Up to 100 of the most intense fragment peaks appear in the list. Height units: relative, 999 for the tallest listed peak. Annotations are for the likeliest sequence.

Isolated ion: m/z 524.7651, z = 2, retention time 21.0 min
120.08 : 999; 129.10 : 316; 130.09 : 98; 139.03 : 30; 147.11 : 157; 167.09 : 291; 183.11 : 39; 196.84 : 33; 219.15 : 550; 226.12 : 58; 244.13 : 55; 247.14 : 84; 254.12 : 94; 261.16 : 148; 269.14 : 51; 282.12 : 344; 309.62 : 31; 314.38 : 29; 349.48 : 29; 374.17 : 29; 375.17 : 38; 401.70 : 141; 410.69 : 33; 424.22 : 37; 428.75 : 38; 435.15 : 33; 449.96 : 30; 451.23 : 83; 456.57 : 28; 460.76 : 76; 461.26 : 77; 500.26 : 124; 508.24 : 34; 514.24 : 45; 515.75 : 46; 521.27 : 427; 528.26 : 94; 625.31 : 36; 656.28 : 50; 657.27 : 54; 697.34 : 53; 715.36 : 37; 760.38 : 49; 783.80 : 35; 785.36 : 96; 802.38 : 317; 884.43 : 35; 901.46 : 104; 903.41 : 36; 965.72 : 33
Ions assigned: 120.08 (imm F), 219.15 (a(2)), 521.27 (y(4)), 282.12 (internal SH[+57.0215]), 802.38 (y(6)), 129.10 (y(1)-H2O), 147.11 (y(1)), 261.16 (y(2)), 401.70 (y(6)++), 500.26 (a(4)), 901.46 (y(7)), 130.09 (y(1)-NH3), 785.36 (y(6)-NH3), 254.12 (internal SH[+57.0215]-CO), 528.26 (b(4)), 247.14 (b(2)), 451.23 (y(7)++), 244.13 (y(2)-NH3), 375.17 (internal PYN), 715.36 (y(5)), 424.22 (y(3)), 625.31 (b(5)), 884.43 (y(7)-NH3)
Best match: FVSH[+57.0215]PYNK
Probability correct: 90%
PTMs: carbamidomethylation on H4 | Monoisotopic mass: 1047.5138 Da | Bond coverage: 7 of 7 | Observed mass: 1047.516 Da | Order taken from the database: none

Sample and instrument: Proteolytic enzyme: trypsin. Instrument: Orbitrap Exploris 480, HCD.